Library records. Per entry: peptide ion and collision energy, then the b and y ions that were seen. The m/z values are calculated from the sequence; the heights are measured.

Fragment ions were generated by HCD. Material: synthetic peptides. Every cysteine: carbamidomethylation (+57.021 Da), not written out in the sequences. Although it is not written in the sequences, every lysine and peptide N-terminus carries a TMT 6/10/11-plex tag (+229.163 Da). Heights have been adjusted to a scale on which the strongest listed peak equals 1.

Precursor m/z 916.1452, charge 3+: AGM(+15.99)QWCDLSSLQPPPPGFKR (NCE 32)
562.843 [1.000] (y8++)
1124.678 [0.570] (y8)
514.316 [0.250] (y7++)
1027.625 [0.230] (y7)
930.572 [0.160] (y6)
819.402 [0.140] (b5)
1094.460 [0.140] (b7)
465.790 [0.120] (y6++)
884.501 [0.110] (y14++)
633.323 [0.100] (b4)
626.872 [0.060] (y9++)
833.519 [0.050] (y5)
979.433 [0.050] (b6)
1207.544 [0.050] (b8)
1252.736 [0.050] (y9)
175.119 [0.040] (y1)
505.264 [0.040] (b3)
826.988 [0.040] (y13++)
301.207 [0.030] (b1)
726.930 [0.030] (y11++)
770.446 [0.030] (y12++)
1294.576 [0.030] (b9)
1622.750 [0.030] (b12)
358.229 [0.020] (b2)
683.414 [0.020] (y10++)
1381.608 [0.020] (b10)
1494.692 [0.020] (b11)
417.263 [0.010] (y5++)
736.467 [0.010] (y4)

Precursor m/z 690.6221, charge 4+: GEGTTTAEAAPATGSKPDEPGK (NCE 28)
821.464 [1.000] (y12++)
547.979 [0.294] (y12+++)
1118.553 [0.177] (b10)
686.895 [0.118] (y9++)
737.419 [0.088] (y10++)
675.351 [0.059] (b5)
772.938 [0.059] (y11++)
776.399 [0.059] (b6)
847.436 [0.059] (b7)
856.983 [0.059] (y13++)
871.472 [0.059] (y6)
892.501 [0.059] (y14++)
976.478 [0.059] (b8)
1047.516 [0.059] (b9)
376.276 [0.029] (y1)
530.350 [0.029] (y3)
659.393 [0.029] (y4)

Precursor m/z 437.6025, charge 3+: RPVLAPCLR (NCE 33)
545.286 [1.000] (y4)
512.302 [0.760] (b7++)
175.119 [0.710] (y1)
383.760 [0.650] (b5++)
616.324 [0.530] (y5)
273.147 [0.440] (y4++)
925.529 [0.250] (y8)
729.408 [0.230] (y6)
348.242 [0.190] (b4++)
448.234 [0.150] (y3)
568.844 [0.130] (b8++)
432.287 [0.120] (b6++)
193.639 [0.110] (b1++)
288.203 [0.090] (y2)
766.514 [0.090] (b5)
463.268 [0.050] (y8++)
291.700 [0.040] (b3++)
308.665 [0.030] (y5++)
695.477 [0.030] (b4)
1023.597 [0.030] (b7)

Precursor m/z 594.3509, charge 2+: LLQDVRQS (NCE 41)
489.278 [1.000] (y4)
699.424 [0.840] (b4)
343.254 [0.400] (b1)
456.338 [0.280] (b2)
584.397 [0.170] (b3)
477.800 [0.100] (b6++)
845.448 [0.090] (y7)
234.108 [0.080] (y2)
798.492 [0.070] (b5)
390.210 [0.060] (y3)
732.363 [0.040] (y6)
604.305 [0.030] (y5)
106.050 [0.020] (y1)
541.830 [0.010] (b7++)

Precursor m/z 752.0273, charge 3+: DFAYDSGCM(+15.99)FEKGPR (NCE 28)
841.393 [1.000] (b5)
345.197 [0.495] (b1)
563.303 [0.474] (b3)
343.729 [0.368] (y4++)
492.266 [0.295] (b2)
726.366 [0.274] (b4)
985.446 [0.211] (b7)
707.344 [0.179] (y10++)
175.119 [0.147] (y1)
329.193 [0.147] (y3)
481.785 [0.126] (y6++)
928.425 [0.126] (b6)
686.451 [0.116] (y4)
272.172 [0.084] (y2)
1145.477 [0.084] (b8)
815.494 [0.053] (y5)
408.250 [0.042] (y5++)
962.562 [0.042] (y6)
1040.481 [0.042] (b14++)
555.302 [0.032] (y7++)
764.858 [0.032] (y11++)
881.908 [0.032] (y13++)
955.442 [0.032] (y14++)
963.444 [0.032] (b12++)
1691.772 [0.032] (y12)